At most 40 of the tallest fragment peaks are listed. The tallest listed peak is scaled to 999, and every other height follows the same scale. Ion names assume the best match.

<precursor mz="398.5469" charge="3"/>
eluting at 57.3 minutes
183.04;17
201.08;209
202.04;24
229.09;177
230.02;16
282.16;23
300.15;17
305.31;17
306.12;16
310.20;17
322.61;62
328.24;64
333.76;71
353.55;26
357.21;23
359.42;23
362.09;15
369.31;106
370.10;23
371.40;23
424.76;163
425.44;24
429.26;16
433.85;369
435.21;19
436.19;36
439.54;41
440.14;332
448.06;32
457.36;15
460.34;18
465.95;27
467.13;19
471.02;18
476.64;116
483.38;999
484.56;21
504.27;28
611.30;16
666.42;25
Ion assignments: 201.08 -> a2, 229.09 -> b2, 328.24 -> b3, 333.76 -> y6++, 369.31 -> y7++, 424.76 -> y8-H2O++, 433.85 -> y8++, 483.38 -> y9++, 666.42 -> y6
Rank 1: DLVEAPGSHLR
Probability correct: 99%
Modifications: none; Precursor error: -1.0 ppm; Explained intensity: 66%; Cleavages seen: 4 of 10; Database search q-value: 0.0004; Protein: Uncharacterized protein P4H10.19c (SPBP4H10.19c, Q9P7D0); Position in protein: 61-71; Protein's organism: Schizosaccharomyces pombe; Residues whose order the peaks leave open: D1-L2, P6-R11

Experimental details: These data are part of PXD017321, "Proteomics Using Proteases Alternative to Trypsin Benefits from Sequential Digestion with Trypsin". The biological source of the sample is Schizosaccharomyces pombe OY26. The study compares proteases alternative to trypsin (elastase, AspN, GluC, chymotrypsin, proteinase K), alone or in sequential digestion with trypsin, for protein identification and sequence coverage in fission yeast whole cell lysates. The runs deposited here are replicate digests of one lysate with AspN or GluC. The sample: strain: oy26; material: whole cell lysate; extract: in-gel digest with AspN. Cleaved with Asp-N. MS2 spectra: CID, acquired on LTQ Orbitrap Elite. MS2 resolution: low (0.5 m/z tolerance).